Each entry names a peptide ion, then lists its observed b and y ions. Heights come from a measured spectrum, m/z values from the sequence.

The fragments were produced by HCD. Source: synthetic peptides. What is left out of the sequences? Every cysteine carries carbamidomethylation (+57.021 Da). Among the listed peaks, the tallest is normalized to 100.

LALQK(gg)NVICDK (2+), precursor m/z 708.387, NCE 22
BEGIN PEAKS
    147.113   7 y1
    185.128   10 b2
    262.140   12 y2
    298.213   7 b3
    422.170   42 y3
    426.271   7 b4
    535.254   25 y4
    559.785   21 y8^2+
    616.327   100 y9^2+
    634.323   8 y5
    635.335   3 b10^2+
    651.845   25 y10^2+
    668.409   14 b5
    748.366   23 y6
    782.452   4 b6
    881.520   18 b7
    990.504   27 y7
    994.604   26 b8
    1118.562   14 y8
    1154.635   9 b9
    1231.646   7 y9
    1269.662   4 b10
END PEAKS

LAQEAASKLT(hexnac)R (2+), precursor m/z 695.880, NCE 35
BEGIN PEAKS
    175.119   30 y1
    185.128   40 b2
    313.187   33 b3
    442.230   17 b4
    479.246   5 y2
    513.267   4 b5
    584.304   3 b6
    592.330   16 y3
    603.820   5 y9^2+
    639.338   5 y10^2+
    720.425   15 y4
    807.457   53 y5
    878.494   83 y6
    912.515   5 b9
    949.531   97 y7
    1078.574   100 y8
    1206.632   23 y9
    1277.670   3 y10
END PEAKS

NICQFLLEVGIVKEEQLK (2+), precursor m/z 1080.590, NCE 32
BEGIN PEAKS
    228.134   35 b2
    260.197   17 y2
    388.165   42 b3
    516.224   29 b4
    517.298   12 y4
    646.341   20 y5
    663.292   59 b5
    774.436   39 y6
    776.376   21 b6
    873.504   44 y7
    889.460   22 b7
    967.027   24 y16^2+
    986.588   19 y8
    1043.609   100 y9
    1142.678   51 y10
    1271.721   79 y11
    1384.805   83 y12
    1497.889   38 y13
    1644.957   25 y14
    1773.016   15 y15
END PEAKS

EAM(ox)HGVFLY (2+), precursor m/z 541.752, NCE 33
BEGIN PEAKS
    182.081   100 y1
    295.165   36 y2
    321.139   2 b6^2+
    348.122   3 b3
    394.673   3 b7^2+
    442.234   2 y3
    485.181   8 b4
    542.203   23 b5
    641.271   73 b6
    788.340   95 b7
    901.424   20 b8
END PEAKS

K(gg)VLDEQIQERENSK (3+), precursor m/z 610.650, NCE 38
BEGIN PEAKS
    147.113   16 y1
    234.145   20 y2
    342.214   12 b2
    348.188   9 y3
    445.720   5 y7^2+
    455.298   10 b3
    477.230   6 y4
    502.262   6 y8^2+
    566.291   10 y9^2+
    570.325   6 b4
    599.309   4 b9^2+
    630.813   30 y10^2+
    633.331   21 y5
    688.326   46 y11^2+
    699.367   9 b5
    744.868   82 y12^2+
    762.374   42 y6
    794.402   30 y13^2+
    827.426   9 b6
    890.433   100 y7
    1003.517   61 y8
    1131.575   22 y9
    1260.618   16 y10
    1375.645   20 y11
    1488.729   5 y12
END PEAKS

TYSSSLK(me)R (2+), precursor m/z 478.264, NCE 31
BEGIN PEAKS
    175.119   16 y1
    265.118   22 b2
    346.208   6 y6^2+
    427.740   25 y7^2+
    517.346   15 y4
    604.378   21 y5
    691.410   100 y6
    854.473   4 y7
END PEAKS

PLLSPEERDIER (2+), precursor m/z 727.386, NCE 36
BEGIN PEAKS
    175.119   100 y1
    211.144   93 b2
    324.228   10 b3
    409.212   11 y6^2+
    417.246   63 y3
    522.259   28 y8^2+
    565.775   31 y9^2+
    622.318   9 y10^2+
    678.859   14 y11^2+
    1037.526   44 b9
    1279.653   15 b11
END PEAKS

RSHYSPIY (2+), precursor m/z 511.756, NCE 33
BEGIN PEAKS
    182.081   19 y1
    244.140   2 b2
    272.635   7 b4^2+
    295.165   5 y2
    316.151   54 b5^2+
    364.677   100 b6^2+
    381.199   23 b3
    392.218   13 y3
    421.219   6 b7^2+
    479.250   2 y4
    544.263   15 b4
    631.295   80 b5
    728.347   1 b6
    841.432   13 b7
END PEAKS

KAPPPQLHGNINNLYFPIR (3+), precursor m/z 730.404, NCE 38
BEGIN PEAKS
    175.119   40 y1
    200.139   20 b2
    288.203   4 y2
    297.192   3 b3
    385.256   60 y3
    463.764   19 b9^2+
    520.785   7 b10^2+
    532.324   59 y4
    634.349   4 b12^2+
    695.388   100 y5
    729.386   16 y12^2+
    785.928   3 y13^2+
    808.472   29 y6
    898.484   24 y15^2+
    922.515   30 y7
    947.010   56 y16^2+
    995.536   10 y17^2+
    1036.557   41 y8
    1149.641   11 y9
    1263.684   10 y10
    1320.706   41 y11
    1457.765   23 y12
    1570.849   4 y13
    1795.960   4 y15
END PEAKS